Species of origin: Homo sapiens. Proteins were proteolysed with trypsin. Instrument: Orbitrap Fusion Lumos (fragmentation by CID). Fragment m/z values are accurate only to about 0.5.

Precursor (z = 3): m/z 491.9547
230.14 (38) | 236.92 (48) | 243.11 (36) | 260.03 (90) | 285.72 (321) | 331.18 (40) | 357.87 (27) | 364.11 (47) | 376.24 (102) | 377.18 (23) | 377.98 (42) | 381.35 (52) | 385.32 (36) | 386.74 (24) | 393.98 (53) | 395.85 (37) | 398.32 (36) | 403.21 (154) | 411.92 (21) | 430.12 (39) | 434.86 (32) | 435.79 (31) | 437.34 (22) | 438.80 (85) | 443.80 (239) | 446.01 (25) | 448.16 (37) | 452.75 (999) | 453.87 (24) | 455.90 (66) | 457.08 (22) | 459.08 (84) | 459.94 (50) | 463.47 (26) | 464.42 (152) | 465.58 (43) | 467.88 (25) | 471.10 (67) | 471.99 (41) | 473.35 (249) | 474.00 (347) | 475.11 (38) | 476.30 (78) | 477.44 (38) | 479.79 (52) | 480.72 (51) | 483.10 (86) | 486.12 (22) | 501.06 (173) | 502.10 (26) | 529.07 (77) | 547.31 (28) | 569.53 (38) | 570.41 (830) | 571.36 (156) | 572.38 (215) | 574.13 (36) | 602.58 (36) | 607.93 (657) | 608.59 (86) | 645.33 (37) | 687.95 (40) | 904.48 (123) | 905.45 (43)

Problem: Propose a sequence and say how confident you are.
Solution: VC(+57.02)ASEK(+229.16)PPK(+229.16) (0.99)

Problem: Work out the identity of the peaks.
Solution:
ion	m/z
y1	376.24
y2	473.35
y3	570.41
y3(2+)	285.72
y4(2+)	464.42
y6(2+)	572.38
y7(2+)	607.93
y8(2+)	687.95
y8(3+)	459.08
b2	260.03
b3	331.18
b5	547.31
b6	904.48
b6(2+)	452.75
b7(2+)	501.06
b6-H2O(2+)	443.80
y1 13C	377.18
y3 13C	571.36
b6 13C	905.45

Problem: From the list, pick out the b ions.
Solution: b2, b3, b5, b6 and b7.

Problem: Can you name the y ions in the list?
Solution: y1, y2, y3, y4, y6, y7 and y8.

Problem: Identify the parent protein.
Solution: Ubiquitin carboxyl-terminal hydrolase 5 (USP5, P45974), residues 837 to 845.

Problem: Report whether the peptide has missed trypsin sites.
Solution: No, none.